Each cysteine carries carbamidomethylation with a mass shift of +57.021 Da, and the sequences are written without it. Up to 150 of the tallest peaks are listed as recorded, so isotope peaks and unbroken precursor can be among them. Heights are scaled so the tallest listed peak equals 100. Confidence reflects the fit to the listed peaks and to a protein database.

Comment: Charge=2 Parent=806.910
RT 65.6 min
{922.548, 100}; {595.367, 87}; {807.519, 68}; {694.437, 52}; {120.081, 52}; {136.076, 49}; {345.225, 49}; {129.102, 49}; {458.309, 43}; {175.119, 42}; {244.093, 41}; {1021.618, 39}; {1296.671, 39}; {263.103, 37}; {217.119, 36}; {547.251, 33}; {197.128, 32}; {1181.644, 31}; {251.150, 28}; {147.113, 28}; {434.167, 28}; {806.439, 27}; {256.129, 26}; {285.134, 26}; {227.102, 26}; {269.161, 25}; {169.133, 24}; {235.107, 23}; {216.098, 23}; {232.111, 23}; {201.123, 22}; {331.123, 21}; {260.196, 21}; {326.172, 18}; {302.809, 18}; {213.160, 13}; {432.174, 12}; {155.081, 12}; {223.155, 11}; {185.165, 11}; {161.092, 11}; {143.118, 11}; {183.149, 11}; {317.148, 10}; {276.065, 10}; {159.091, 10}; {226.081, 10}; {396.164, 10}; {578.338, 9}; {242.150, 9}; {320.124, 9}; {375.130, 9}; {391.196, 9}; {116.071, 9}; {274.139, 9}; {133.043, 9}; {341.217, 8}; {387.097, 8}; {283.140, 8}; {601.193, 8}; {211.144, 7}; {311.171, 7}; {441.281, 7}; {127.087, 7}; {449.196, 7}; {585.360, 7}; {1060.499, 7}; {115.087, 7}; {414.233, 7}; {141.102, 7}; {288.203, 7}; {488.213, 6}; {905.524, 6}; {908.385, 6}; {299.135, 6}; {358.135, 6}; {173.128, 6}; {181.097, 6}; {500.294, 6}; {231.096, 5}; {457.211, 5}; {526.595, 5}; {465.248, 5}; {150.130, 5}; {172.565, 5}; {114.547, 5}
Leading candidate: TSQDCVDLVHLGLR, probability 0.99
Formula: C67H113N21O23S
Monoisotopic mass: 1611.8039 Da
Cleavages seen: 10 of 13
Protein: Protein phosphatase 2C homolog 2 (PTC2, P39966)
Residues: 241-254
Neutral mass: 1611.805 Da
Stretches of unproven order: T1-Q3, D7-L8
Peak identities: immonium C(cam) 133.043 | a2 161.092 | y1 175.119 | y2 288.203 | b3-H2O 299.135 | b3 317.148 | internal SQD 331.123 | y3 345.225 | internal DCV 375.130 | b4 432.174 | y4-NH3 441.281 | y4 458.309 | internal DLVH 465.248 | y5-NH3 578.338 | y5 595.367 | y6 694.437 | y8-NH3 905.524 | y8 922.548 | y9 1021.618 | y10 1181.644 | y11 1296.671

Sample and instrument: Species sampled: Saccharomyces cerevisiae. Sample conditions: medium: YPD. Peptides were generated by digestion with trypsin. These spectra were measured on Q Exactive HF.